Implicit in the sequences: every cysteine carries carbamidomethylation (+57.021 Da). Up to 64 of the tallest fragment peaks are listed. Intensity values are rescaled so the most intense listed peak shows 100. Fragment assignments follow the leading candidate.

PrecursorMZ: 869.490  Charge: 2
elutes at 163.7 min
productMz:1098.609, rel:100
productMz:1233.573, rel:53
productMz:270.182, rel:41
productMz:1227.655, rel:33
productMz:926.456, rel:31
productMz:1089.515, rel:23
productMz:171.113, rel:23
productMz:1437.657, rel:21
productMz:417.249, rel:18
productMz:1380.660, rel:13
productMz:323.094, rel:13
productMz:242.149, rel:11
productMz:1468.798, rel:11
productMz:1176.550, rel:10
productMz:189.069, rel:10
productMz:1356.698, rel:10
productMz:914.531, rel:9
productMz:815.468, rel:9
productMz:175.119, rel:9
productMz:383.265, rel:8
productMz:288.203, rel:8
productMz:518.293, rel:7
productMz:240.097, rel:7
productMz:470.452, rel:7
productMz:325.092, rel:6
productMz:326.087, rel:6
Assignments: 175.119 y1; 417.249 y3; 815.468 y7; 914.531 y8; 1098.609 y10; 1227.655 y11; 1468.798 y13; 171.113 b2; 270.182 b3; 383.265 b4; 242.149 internal LQ
Peptide call: GIVLQEPSVVALDLER
Probability correct: 99%
Other possibilities: none
PTMs: none
Share of listed intensity explained: 55%
Bonds covered: 9 of 15
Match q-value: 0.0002
Neutral mass: 1736.965 Da
Stretches of unproven order: G1-I2, P7-S8, V10-D13, L14-E15

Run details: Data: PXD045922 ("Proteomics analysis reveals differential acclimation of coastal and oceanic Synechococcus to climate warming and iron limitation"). The protein sample was treated with trypsin for digestion. Acquisition instrument: Q Exactive.